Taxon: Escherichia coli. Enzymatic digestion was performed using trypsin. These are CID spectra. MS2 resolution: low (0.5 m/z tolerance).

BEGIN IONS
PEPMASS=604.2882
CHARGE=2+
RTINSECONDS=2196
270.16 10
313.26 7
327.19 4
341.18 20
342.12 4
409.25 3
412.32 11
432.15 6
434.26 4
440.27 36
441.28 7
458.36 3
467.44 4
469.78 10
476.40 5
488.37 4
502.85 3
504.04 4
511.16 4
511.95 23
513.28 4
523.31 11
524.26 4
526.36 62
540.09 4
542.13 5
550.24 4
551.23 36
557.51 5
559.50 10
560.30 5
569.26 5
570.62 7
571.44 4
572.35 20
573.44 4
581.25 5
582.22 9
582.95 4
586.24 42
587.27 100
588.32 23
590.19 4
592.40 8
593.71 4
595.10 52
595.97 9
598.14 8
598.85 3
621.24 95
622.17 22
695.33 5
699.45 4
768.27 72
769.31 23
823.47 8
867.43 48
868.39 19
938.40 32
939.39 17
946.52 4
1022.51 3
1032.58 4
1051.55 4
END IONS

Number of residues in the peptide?
It has 11 residues.

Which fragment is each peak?
409.25 y3+ +M[+15.9949]DK; 621.24 y5+ +PD; 768.27 y6+ +M[+15.9949]; 867.43 y7+ +V; 434.26 y7++; 938.40 y8+ +A; 469.78 y8++; 1051.55 y9+ +L; 526.36 y9++; 270.16 b3+ +GVL; 341.18 b4+ +A; 440.27 b5+ +V; 587.27 b6+ +M[+15.9949]; 946.52 b9+ +PDM[+15.9949]; 569.26 b6-H2O+; 313.26 a4+; 412.32 a5+; 595.10 prec-H2O++; 441.28 b5+ M+1; 588.32 b6+ M+1; 622.17 y5+ M+1; 769.31 y6+ M+1; 868.39 y7+ M+1; 939.39 y8+ M+1

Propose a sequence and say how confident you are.
GVLAVM[+15.9949]PDM[+15.9949]DK
Posterior probability: 0.99

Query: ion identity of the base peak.
At m/z 587.27 the ion is b6+, which denotes the first 6 residues (GVLAVM), charge 1+.

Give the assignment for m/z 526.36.
m/z 526.36: y9++, the last 9 residues (LAVMPDMDK), charge 2+.